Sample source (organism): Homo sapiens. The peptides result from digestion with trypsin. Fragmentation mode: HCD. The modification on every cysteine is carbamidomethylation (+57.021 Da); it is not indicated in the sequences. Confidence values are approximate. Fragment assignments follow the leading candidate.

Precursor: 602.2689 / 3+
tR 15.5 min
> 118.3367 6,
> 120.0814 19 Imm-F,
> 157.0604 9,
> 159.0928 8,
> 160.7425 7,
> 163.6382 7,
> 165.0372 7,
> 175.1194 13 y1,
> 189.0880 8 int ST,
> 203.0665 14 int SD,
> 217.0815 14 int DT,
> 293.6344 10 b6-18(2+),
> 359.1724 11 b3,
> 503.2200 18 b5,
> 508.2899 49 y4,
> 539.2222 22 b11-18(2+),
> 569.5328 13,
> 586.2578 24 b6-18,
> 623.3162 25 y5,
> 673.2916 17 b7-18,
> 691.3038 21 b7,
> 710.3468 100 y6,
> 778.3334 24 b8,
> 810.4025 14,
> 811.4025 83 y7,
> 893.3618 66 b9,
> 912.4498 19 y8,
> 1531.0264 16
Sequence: RSDGSTSSDTTSN[+0.9840]SFVR (99%)
PTMs: deamidation on N13 | Formula: C70H113N23O33 | Intensity explained: 87%